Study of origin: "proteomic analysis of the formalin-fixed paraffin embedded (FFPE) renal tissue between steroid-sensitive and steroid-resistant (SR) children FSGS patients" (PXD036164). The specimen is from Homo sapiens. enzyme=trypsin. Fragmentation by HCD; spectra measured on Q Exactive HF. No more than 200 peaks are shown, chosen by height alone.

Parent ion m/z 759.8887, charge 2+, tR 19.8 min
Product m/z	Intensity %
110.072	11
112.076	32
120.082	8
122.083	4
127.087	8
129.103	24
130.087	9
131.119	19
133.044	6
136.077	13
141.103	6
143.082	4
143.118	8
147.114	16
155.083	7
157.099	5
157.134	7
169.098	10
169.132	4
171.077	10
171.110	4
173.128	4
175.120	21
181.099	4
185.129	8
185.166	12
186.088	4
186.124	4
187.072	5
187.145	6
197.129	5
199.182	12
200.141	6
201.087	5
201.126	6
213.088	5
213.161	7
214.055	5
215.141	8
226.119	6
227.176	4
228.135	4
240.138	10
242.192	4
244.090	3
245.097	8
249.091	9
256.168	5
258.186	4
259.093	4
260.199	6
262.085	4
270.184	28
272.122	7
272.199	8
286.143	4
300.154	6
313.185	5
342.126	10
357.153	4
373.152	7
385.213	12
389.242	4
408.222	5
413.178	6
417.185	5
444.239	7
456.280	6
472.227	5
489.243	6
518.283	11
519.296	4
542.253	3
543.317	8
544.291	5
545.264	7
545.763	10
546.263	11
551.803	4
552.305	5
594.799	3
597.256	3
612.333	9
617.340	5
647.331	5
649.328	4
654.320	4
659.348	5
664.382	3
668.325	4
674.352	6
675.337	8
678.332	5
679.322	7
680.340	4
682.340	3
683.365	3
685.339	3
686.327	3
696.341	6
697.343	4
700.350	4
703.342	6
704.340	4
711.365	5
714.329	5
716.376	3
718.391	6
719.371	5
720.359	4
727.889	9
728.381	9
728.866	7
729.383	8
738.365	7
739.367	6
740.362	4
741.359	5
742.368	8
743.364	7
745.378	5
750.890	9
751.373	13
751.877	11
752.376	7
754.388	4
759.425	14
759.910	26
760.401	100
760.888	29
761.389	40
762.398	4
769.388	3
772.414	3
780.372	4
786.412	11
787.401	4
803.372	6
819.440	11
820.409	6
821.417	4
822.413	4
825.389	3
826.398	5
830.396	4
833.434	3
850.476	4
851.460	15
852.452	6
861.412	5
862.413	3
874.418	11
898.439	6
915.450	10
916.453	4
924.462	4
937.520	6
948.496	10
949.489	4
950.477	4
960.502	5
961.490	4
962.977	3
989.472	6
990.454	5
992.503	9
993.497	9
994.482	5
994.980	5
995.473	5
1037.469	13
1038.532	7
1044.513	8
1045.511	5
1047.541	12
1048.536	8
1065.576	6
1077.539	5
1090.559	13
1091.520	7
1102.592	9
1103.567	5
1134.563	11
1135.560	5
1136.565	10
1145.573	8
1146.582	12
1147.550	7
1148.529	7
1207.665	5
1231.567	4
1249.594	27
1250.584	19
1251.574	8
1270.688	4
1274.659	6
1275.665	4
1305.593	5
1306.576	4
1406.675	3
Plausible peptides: {"LK(fo)DGEETTVEEIK": 0.85, "none of these": 0.15}
Modified residues: formylation on K2
Formula: C64H107N15O27
Monoisotopic mass: 1517.7461 Da
Share of listed intensity explained: 16%
Bonds covered: 12 of 12
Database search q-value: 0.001
From protein: Medium-chain acyl-CoA ligase ACSF2, mitochondrial (ACSF2, Q96CM8)
Protein positions: 558-570
Species: Homo sapiens
Residues whose order the peaks leave open: none
Fragment matches:
ion	m/z
b2+	270.184
y11+	1249.594
y1-H2O+	129.103
y1+	147.114
parent-NH3++	751.373
b3+	385.213
parent-NH3++ 13C	751.877
y10+	1134.563
y7+	819.440
y4+	518.283
y8+	948.496
parent-H2O++	750.890
y1-NH3+	130.087
parent-NH3++ 13C2	752.376
y2+	260.199
y6+	718.391
y12++	703.342
y5+	617.340
y10+ 13C	1135.560
b12-NH3++	678.332
y9+	1077.539
y11-H2O+	1231.567
a2+	242.192
y3+	389.242